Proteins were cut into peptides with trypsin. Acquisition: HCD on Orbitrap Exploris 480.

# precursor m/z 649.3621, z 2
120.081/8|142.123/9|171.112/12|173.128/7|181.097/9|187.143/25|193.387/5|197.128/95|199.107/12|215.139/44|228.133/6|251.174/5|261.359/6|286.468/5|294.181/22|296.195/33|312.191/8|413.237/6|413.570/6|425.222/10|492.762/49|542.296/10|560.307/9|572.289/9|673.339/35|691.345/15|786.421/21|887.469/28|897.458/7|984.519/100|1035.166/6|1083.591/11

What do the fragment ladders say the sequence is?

For precursor m/z 649.3621 and charge 2+: neutral mass 1296.710 Da.

y ions: C-terminus first, starting mass water plus a proton (19.018):
y2 294.181: +275.163 = possibly F + K (order not shown)
y3 425.222: +131.041 = M
y4 572.289: +147.067 = F
y5 673.339: +101.050 = T
y6 786.421: +113.082 = L/I
y7 887.469: +101.048 = T
y8 984.519: +97.050 = P
y9 1083.591: +99.072 = V
Last y ion to MH+: 214.13 = possibly L/I + T (order not shown)

Combined: <214.13>VPTLTFM<275.163>. These steps give only the mass of each gap. Read L as L or I.

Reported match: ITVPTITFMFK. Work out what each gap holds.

The gap of 214.13 is IT, calculated 214.132.
The gap of 275.163 is FK, calculated 275.163.
Whole peptide: calculated 1296.715 Da, measured 1296.710.

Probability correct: 99%
Fragment assignments: y2 (294.181), y3 (425.222), y4 (572.289), y5 (673.339), y6 (786.421), y7 (887.469), y8 (984.519), y8++ (492.762), y9 (1083.591), y9++ (542.296), b2 (215.139), b2-H2O (197.128), b3-H2O (296.195), a2 (187.143), int PT-CO (171.112), int PT-H2O (181.097), int PT (199.107), int PTI (312.191), int PTIT (413.237), int PTITF (560.307), int PTITFM (691.345), immonium F (120.081)